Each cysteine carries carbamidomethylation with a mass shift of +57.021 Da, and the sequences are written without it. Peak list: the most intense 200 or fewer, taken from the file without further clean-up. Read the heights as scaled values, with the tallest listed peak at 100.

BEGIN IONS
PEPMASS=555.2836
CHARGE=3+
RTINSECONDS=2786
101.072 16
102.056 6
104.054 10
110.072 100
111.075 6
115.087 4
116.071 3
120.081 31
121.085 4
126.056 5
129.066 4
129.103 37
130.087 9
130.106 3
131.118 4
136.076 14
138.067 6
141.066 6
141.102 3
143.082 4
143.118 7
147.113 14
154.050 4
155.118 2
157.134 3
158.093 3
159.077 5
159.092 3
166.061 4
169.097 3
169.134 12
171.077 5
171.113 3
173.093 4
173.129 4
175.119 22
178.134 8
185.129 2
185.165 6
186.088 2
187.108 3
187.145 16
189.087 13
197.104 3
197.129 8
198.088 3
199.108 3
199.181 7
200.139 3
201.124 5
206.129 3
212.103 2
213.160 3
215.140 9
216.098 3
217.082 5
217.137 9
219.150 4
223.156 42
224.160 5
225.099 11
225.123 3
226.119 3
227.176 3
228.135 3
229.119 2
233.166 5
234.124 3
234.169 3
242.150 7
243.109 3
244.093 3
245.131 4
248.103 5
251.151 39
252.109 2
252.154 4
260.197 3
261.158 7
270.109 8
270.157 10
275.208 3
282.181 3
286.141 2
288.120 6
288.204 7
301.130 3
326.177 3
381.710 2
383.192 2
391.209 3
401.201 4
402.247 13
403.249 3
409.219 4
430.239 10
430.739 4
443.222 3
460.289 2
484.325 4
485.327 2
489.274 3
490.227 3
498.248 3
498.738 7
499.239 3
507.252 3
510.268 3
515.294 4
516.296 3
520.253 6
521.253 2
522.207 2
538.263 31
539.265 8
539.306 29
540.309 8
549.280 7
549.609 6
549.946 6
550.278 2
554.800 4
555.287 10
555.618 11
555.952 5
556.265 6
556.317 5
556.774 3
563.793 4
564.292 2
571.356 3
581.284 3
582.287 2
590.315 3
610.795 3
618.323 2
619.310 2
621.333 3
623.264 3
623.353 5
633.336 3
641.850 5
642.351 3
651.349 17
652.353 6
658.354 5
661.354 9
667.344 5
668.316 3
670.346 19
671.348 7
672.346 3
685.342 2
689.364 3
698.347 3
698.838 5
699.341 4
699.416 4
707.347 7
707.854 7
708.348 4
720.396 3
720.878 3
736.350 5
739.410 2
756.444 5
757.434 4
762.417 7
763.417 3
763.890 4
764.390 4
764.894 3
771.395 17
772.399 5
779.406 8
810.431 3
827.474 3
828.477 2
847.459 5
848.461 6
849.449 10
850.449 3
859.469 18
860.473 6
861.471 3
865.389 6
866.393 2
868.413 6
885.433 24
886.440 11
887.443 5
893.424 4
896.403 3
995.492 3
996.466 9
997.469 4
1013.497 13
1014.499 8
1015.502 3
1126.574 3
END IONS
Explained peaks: imm(Q) 101.072, imm(E) 102.056, imm(M) 104.054, imm(H) 110.072, imm(H) isotope 111.075, int(GT-H2O) 141.066, int(LG-CO) 143.118, y1-NH3 158.093, int(GT) 159.077, int(LG) 171.113, y1 175.119, int(NT-H2O) 198.088, int(NI-CO) 200.139, int(NT) 216.098, a2 223.156, a2 isotope 224.160, int(NI) 228.135, int(QN) 243.109, b2 251.151, int(HN) 252.109, b2 isotope 252.154, int(GTE-H2O) 270.109, y4++ 270.157, int(GTE) 288.120, y2 288.204, b6++ 326.177, b4-H2O 391.209, int(LGTE) 401.201, y3 402.247, y3 isotope 403.249, b4 409.219, y7++ 443.222, y8-H2O++ 498.248, y8-NH3++ 498.738, y8-NH3++ isotope 499.239, y8++ 507.252, a5 510.268, b5-H2O 520.253, b5-H2O isotope 521.253, b5 538.263, b5 isotope 539.265, y4 539.306, y4 isotope 540.309, precursor-H2O+++ 549.280, precursor+++ 555.287, precursor+++ isotope 555.618, precursor+++ 2nd isotope 555.952, y9++ 563.793, y9++ isotope 564.292, y10-H2O++ 619.310, a6 623.353, b6-H2O 633.336, b6 651.349, b6 isotope 652.353, y5 670.346, y5 isotope 671.348, y5 2nd isotope 672.346, y12-H2O++ 698.347, y12-NH3++ 698.838, y12-NH3++ isotope 699.341, y12++ 707.347, y12++ isotope 707.854, y13++ 763.890, y13++ isotope 764.390, y13++ 2nd isotope 764.894, y6 771.395, y6 isotope 772.399, b7 779.406, y7-NH3 868.413, y7 885.433, y7 isotope 886.440, y7 2nd isotope 887.443, y8-H2O 995.492, y8-NH3 996.466, y8-NH3 isotope 997.469, y8 1013.497, y8 isotope 1014.499, y8 2nd isotope 1015.502, y9 1126.574
Peptide matches:
1) HLGTEIQNTMHNIR - 0.99
Molecular formula: C69H114N24O22S
Mass error: +1.8 ppm
Share of listed intensity explained: 53%
Backbone bonds with an ion: 12 of 13
Protein's organism: Homo sapiens
Precursor neutral mass: 1662.829 Da
Order taken from the database: G3-T4
Another precursor seems to contribute: AAVDAGM(+15.99)AMAGQSPVLR (3+), giving b2 143.082, b3 242.150, y4 484.325, y5 571.356, y6 699.416, y8 827.474

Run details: Organism(s): Homo sapiens. Recorded for this sample: material: bladder tissue; method: LC-MS/MS, Q Exactive HF. Digestion enzyme: trypsin. For these spectra the fragmentation method was HCD.